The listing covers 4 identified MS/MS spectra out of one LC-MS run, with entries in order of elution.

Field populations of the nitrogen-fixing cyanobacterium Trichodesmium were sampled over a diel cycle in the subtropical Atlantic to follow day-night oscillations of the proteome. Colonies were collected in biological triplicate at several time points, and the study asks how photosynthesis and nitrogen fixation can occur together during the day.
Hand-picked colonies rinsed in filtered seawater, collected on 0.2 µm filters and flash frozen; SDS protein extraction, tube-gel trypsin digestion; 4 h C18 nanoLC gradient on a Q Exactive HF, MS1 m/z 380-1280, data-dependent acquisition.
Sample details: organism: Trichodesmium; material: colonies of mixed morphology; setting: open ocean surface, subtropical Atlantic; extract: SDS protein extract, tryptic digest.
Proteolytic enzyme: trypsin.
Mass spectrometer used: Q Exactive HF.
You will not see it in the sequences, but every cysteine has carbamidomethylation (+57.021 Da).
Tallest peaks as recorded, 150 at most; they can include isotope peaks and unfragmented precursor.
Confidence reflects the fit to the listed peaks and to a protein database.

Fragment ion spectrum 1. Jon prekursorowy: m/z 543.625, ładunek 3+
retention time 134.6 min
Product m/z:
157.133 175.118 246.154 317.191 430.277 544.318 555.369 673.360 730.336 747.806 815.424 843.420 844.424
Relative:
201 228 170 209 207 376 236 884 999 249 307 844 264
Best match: VDRETELIENLAAR
Assignment confidence: 99%
Elemental formula: C68H117N21O25
Calculated monoisotopic mass: 1627.8529 Da
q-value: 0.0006
Assigned peaks: y1 at 175.118; y2 at 246.154; y3 at 317.191; y4 at 430.277; y6 at 673.360; b6 at 730.336; a7 at 815.424; b7 at 843.420; b7 isotope at 844.424

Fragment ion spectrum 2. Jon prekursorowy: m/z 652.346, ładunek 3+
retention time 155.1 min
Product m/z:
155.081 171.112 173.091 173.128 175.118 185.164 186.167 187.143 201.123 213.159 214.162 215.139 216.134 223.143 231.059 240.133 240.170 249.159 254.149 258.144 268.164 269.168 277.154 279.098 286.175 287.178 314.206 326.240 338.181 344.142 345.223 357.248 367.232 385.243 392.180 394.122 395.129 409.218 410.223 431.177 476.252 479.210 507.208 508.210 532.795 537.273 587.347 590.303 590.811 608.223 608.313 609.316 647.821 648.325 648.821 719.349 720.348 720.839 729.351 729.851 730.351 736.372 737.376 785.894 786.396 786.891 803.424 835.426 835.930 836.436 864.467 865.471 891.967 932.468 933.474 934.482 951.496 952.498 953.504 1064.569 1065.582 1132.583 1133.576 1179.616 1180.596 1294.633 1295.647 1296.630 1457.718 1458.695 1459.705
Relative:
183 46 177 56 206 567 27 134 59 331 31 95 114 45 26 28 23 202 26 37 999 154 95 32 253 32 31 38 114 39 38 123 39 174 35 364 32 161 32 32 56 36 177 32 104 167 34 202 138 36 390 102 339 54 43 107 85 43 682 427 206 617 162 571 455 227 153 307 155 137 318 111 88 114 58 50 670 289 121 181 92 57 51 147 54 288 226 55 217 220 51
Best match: ATLVIYDDLSKQAQAYR
Assignment confidence: 99%
Elemental formula: C87H139N23O28
Calculated monoisotopic mass: 1954.0160 Da
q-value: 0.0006
Assigned peaks: b2-H2O at 155.081; b2 at 173.091; internal LS-CO at 173.128; y1 at 175.118; internal LV-CO at 185.164; internal LV-CO isotope at 186.167; internal TL-CO at 187.143; internal LS at 201.123; internal LV at 213.159; internal LV isotope at 214.162; internal TL at 215.139; internal SK at 216.134; internal DD at 231.059; internal IY-CO at 249.159; b3-H2O at 268.164; b3-H2O isotope at 269.168; internal IY at 277.154; internal YD at 279.098; b3 at 286.175; b3 isotope at 287.178; internal TLV at 314.206; internal LVI at 326.240; y2 at 338.181; internal DDL at 344.142; a4 at 357.248; b4-H2O at 367.232; b4 at 385.243; internal IYD at 392.180; internal YDD at 394.122; internal YDD isotope at 395.129; y3 at 409.218; y3 isotope at 410.223; internal DDLS at 431.177; y8++ at 476.252; internal IYDD at 507.208; internal IYDD isotope at 508.210; y9++ at 532.795; y4 at 537.273; y10++ at 590.303; y5 at 608.313; y5 isotope at 609.316; y11++ at 647.821; y11++ isotope at 648.325; y11++ 2nd isotope at 648.821; y6-NH3 at 719.349; y6-NH3 isotope at 720.348; y12-NH3++ at 720.839; y12++ at 729.351; y12++ isotope at 729.851; y12++ 2nd isotope at 730.351; y6 at 736.372; y6 isotope at 737.376; y13++ at 785.894; y13++ isotope at 786.396; y13++ 2nd isotope at 786.891; y14++ at 835.426; y14++ isotope at 835.930; y14++ 2nd isotope at 836.436; y7 at 864.467; y7 isotope at 865.471; y15++ at 891.967; y8 at 951.496; y8 isotope at 952.498; y8 2nd isotope at 953.504; y10 at 1179.616; y11 at 1294.633; y11 isotope at 1295.647

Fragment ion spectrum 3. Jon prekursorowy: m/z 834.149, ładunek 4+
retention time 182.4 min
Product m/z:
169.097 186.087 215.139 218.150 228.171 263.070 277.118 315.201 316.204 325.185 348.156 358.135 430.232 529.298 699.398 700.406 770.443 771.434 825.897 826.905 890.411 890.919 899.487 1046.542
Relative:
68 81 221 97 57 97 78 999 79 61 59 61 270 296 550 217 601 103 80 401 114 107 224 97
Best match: VKEKDFNTGFNAANNEFVDM(ox)FEAGIVDPAK
Assignment confidence: 90%
Elemental formula: C148H221N37O49S
Calculated monoisotopic mass: 3332.5660 Da
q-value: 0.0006
Assigned peaks: internal PA at 169.097; internal NA at 186.087; y2 at 218.150; b2 at 228.171; internal DM(ox) at 263.070; internal EF at 277.118; y3 at 315.201; y3 isotope at 316.204; internal FEA at 348.156; internal NNE at 358.135; y4 at 430.232; y5 at 529.298; y7 at 699.398; y7 isotope at 700.406; y8 at 770.443; b15++ at 825.897; b16++ at 890.411; b16++ isotope at 890.919; y9 at 899.487; y10 at 1046.542

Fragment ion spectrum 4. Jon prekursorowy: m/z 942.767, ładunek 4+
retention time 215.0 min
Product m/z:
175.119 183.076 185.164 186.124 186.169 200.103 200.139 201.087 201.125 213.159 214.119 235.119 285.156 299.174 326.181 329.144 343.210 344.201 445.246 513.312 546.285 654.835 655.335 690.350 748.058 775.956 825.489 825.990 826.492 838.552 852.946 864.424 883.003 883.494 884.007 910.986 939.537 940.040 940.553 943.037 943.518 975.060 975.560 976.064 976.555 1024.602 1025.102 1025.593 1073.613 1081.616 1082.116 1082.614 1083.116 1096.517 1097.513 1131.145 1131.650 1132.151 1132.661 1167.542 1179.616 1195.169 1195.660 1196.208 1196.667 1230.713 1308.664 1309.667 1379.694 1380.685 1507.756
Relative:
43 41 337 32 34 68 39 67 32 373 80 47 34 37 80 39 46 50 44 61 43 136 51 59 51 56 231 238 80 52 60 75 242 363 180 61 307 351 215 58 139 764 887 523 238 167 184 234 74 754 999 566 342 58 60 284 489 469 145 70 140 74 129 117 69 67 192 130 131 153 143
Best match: IVMTPHLGASTAEAQVNVAIDVAEQIRDVLLGLPAR
Assignment confidence: 99%
Elemental formula: C165H279N47O51S
Calculated monoisotopic mass: 3767.0404 Da
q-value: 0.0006
Assigned peaks: y1 at 175.119; internal AE-H2O at 183.076; a2 at 185.164; internal VN-CO at 186.124; a2 isotope at 186.169; internal AQ at 200.103; internal AE at 201.087; b2 at 213.159; internal VN at 214.119; internal PH at 235.119; internal NVA at 285.156; internal AQV at 299.174; y3-NH3 at 326.181; internal EAQ at 329.144; y3 at 343.210; b3 at 344.201; b4 at 445.246; y5 at 513.312; b13++ at 654.835; b13++ isotope at 655.335; b14++ at 690.350; y14++ at 775.956; y15++ at 825.489; y15++ isotope at 825.990; y15++ 2nd isotope at 826.492; y8 at 838.552; y16++ at 883.003; y17++ at 939.537; y17++ isotope at 940.040; y18++ at 975.060; y18++ isotope at 975.560; y18++ 2nd isotope at 976.064; y19++ at 1024.602; y19++ isotope at 1025.102; y20++ at 1081.616; y20++ isotope at 1082.116; y20++ 2nd isotope at 1082.614; y20++ 3rd isotope at 1083.116; y21++ at 1131.145; y21++ isotope at 1131.650; y21++ 2nd isotope at 1132.151; y21++ 3rd isotope at 1132.661; b12 at 1179.616; y22++ at 1195.169; y22++ isotope at 1195.660; y23++ at 1230.713; b13 at 1308.664; b13 isotope at 1309.667; b14 at 1379.694; b14 isotope at 1380.685; b15 at 1507.756